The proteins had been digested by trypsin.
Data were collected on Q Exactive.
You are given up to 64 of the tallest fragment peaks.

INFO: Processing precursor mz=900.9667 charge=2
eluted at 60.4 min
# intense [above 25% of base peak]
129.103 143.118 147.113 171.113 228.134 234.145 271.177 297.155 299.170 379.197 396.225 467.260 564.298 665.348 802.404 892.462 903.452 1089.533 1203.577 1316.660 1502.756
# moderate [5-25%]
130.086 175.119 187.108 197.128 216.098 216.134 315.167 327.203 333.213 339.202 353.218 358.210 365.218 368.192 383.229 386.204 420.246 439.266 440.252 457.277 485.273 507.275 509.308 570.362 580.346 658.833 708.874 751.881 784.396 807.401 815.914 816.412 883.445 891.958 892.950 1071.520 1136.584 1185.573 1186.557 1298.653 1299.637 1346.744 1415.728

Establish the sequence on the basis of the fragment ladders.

Precursor neutral mass is 1799.919 Da (m/z 900.9667, charge state 2+).

Here is the y series, read from the C-terminus and starting from water plus a proton (19.018):
y1 147.113: +128.095 = K
y2 234.145: +87.032 = S
y3 333.213: +99.068 = V
y4 420.246: +87.033 = S
y5 507.275: +87.029 = S
y6 564.298: +57.023 = G
y7 665.348: +101.050 = T
y8 802.404: +137.056 = H
y9 903.452: +101.048 = T
y10 1089.533: +186.081 = W
y11 1203.577: +114.044 = N
y12 1316.660: +113.083 = L/I
y13 1415.728: +99.068 = V
y14 1502.756: +87.028 = S
Final y -> MH+: 298.17 = an unread stretch

The b ladder begins at 1.007 (a proton) and is read from the N-terminus:
b2 171.113: +170.106 = possibly A + V, or G + L/I (order not shown)
b3 228.134: +57.021 = G
b4 299.170: +71.036 = A
b5 386.204: +87.034 = S
b6 485.273: +99.069 = V
b ion 1136.584: +651.311 = an unread stretch

From these steps alone: [170.106]GASVLNWTHTGSSVSK. Read L as L or I.

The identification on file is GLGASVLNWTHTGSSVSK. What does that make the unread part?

170.106 = GL (calculated 170.106)
The whole peptide comes to 1799.917 Da, against 1799.919 measured.

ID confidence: very strong, 99%
Explained peaks:
m/z 129.103: y1-H2O
m/z 130.086: y1-NH3
m/z 143.118: a2
m/z 147.113: y1
m/z 171.113: b2
m/z 187.108: int SV
m/z 216.098: int GAS
m/z 216.134: y2-H2O
m/z 228.134: b3
m/z 234.145: y2
m/z 271.177: a4
m/z 299.170: b4
m/z 315.167: int GASV
m/z 327.203: int VLN
m/z 333.213: y3
m/z 358.210: a5
m/z 368.192: b5-H2O
m/z 386.204: b5
m/z 420.246: y4
m/z 457.277: a6
m/z 467.260: b6-H2O
m/z 485.273: b6
m/z 507.275: y5
m/z 564.298: y6
m/z 580.346: b7-H2O
m/z 658.833: y12²⁺
m/z 665.348: y7
m/z 751.881: y14²⁺
m/z 784.396: b16²⁺
m/z 802.404: y8
m/z 807.401: y16-NH3²⁺
m/z 815.914: y16²⁺
m/z 816.412: y16²⁺+i
m/z 891.958: parent-H2O²⁺
m/z 892.462: parent-H2O²⁺+i
m/z 903.452: y9
m/z 1071.520: y10-H2O
m/z 1089.533: y10
m/z 1136.584: b11
m/z 1185.573: y11-H2O
m/z 1186.557: y11-NH3
m/z 1203.577: y11
m/z 1298.653: y12-H2O
m/z 1299.637: y12-NH3
m/z 1316.660: y12
m/z 1415.728: y13
m/z 1502.756: y14